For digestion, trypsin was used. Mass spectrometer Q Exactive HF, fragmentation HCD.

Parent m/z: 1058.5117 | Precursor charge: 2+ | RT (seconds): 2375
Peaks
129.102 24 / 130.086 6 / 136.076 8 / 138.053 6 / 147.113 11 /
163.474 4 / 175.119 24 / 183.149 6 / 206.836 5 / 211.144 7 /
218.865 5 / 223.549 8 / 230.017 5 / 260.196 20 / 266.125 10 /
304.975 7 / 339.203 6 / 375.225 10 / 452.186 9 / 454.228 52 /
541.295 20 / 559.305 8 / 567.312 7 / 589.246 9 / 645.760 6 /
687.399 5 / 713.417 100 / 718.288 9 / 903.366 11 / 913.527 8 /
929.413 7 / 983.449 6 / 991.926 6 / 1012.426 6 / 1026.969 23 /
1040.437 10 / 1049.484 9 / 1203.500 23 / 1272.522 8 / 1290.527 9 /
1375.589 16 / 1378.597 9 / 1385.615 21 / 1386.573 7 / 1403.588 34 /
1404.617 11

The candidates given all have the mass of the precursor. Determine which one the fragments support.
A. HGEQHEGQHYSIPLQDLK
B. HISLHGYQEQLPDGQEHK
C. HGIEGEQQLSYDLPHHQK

Option A. Matches (b and y ions) = 14 for A, 1 for B and 1 for C.

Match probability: 99%
Annotation: 129.10 [y1-H2O], 130.09 [y1-NH3], 136.08 [immonium Y], 147.11 [y1], 183.15 [internal IP-CO], 211.14 [internal IP], 260.20 [y2], 266.13 [internal QH], 339.20 [internal PLQ], 375.23 [y3], 452.19 [b4], 454.23 [internal PLQD], 567.31 [internal PLQDL], 589.25 [b5], 645.76 [b11^2], 713.42 [y6], 718.29 [b6], 903.37 [b8], 913.53 [y8], 1012.43 [a9], 1040.44 [b9], 1203.50 [b10], 1272.52 [b11-H2O], 1290.53 [b11], 1385.62 [b12-H2O], 1386.57 [b12-NH3], 1403.59 [b12]